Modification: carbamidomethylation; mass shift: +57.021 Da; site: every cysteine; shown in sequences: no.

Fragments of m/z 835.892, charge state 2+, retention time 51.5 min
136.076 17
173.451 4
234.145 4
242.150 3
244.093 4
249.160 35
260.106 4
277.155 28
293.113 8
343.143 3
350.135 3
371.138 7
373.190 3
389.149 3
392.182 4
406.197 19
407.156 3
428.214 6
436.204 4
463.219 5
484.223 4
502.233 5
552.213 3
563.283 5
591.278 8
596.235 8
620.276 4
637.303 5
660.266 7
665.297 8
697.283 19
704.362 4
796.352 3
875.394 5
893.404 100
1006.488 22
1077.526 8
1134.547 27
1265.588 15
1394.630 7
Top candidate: LYEMGALPVTCSDSK
How sure: 0.99
Mods: only the fixed ones; Explained intensity: 83%; Bond coverage: 11 of 14; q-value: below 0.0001; Order not fixed by the main ion series: L1-Y2, S12-D13, S14-K15
Matched peaks:
- Imm-Y, 136.076
- y_2, 234.145
- internal GAL, 242.150
- a_2, 249.160
- internal MGA, 260.106
- b_2, 277.155
- internal YE, 293.113
- internal MGAL, 373.190
- internal EMGA, 389.149
- b_3, 406.197
- y_4, 436.204
- y_5, 596.235
- a_6, 637.303
- internal PVTCSD, 660.266
- b_6, 665.297
- y_6, 697.283
- y_7, 796.352
- y_8-H2O, 875.394
- y_8, 893.404
- y_9, 1006.488
- y_10, 1077.526
- y_11, 1134.547
- y_12, 1265.588
- y_13, 1394.630

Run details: Species listed for the study: Sulfurospirillum multivorans and Sulfurospirillum cavolei NBRC 109482. The sample: material: cells; extract: crude extract, short SDS gel cleanup. The protease here was trypsin. Fragmentation was carried out by HCD, with Orbitrap Fusion as the instrument.